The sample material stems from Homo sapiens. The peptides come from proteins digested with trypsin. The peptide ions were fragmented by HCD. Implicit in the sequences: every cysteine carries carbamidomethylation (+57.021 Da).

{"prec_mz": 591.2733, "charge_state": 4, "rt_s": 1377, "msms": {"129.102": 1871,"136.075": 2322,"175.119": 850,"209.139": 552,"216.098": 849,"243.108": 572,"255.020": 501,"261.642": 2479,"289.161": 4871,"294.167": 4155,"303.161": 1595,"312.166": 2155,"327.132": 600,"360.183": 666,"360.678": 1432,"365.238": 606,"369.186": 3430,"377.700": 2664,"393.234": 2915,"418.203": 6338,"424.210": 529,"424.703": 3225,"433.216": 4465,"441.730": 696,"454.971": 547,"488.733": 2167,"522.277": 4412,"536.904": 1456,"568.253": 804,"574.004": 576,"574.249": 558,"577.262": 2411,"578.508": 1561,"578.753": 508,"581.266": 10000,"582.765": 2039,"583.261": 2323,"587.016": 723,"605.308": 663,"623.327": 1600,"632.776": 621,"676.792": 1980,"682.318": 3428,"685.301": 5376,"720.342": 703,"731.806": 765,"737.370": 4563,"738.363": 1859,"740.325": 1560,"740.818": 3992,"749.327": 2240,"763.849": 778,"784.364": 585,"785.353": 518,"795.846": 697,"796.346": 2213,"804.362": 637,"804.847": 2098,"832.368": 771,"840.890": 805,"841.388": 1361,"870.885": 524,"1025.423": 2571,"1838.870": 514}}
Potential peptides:
  RHVETNQQSEKDNNTYENR [99%]
PTMs: none | Chemical formula: C94H148N34O38 | Calculated monoisotopic mass: 2361.0694 Da | Precursor error: -2.2 ppm | Explained intensity: 80% | Backbone bonds with an ion: 14 of 18 | Organism: Homo sapiens | Observed mass: 2361.064 Da | Order not shown by the fragments: R1-H2, S9-E10, D12-N14
Annotated peaks:
* 581.266 = y4
* 418.203 = y3
* 685.301 = y11++
* 289.161 = y2
* 737.370 = b6
* 433.216 = b7++
* 522.277 = b4
* 294.167 = b2
* 740.818 = y12-NH3++
* 369.186 = b6++
* 682.318 = y5
* 424.703 = b7-NH3++
* 393.234 = b3
* 1025.423 = y8
* 261.642 = b4++
* 577.262 = y9++
* 136.075 = Y immonium
* 749.327 = y12++
* 488.733 = b8-NH3++
* 312.166 = b5++
* 804.847 = y13-NH3++
* 676.792 = y11-NH3++
* 623.327 = b5
* 303.161 = b5-H2O++
* 740.325 = y12-H2O++
* 360.678 = b6-NH3++
* 841.388 = b14++ M+1
* 175.119 = y1
* 216.098 = int. TN
* 840.890 = b14++
* 568.253 = y9-H2O++
* 832.368 = b14-NH3++
* 587.016 = precursor-NH3++++
* 720.342 = b6-NH3
* 360.183 = b6-H2O++
* 605.308 = b5-H2O
* 804.362 = y13-H2O++
* 632.776 = y10-H2O++
* 365.238 = a3
* 243.108 = int. NQ
* 424.210 = b7-H2O++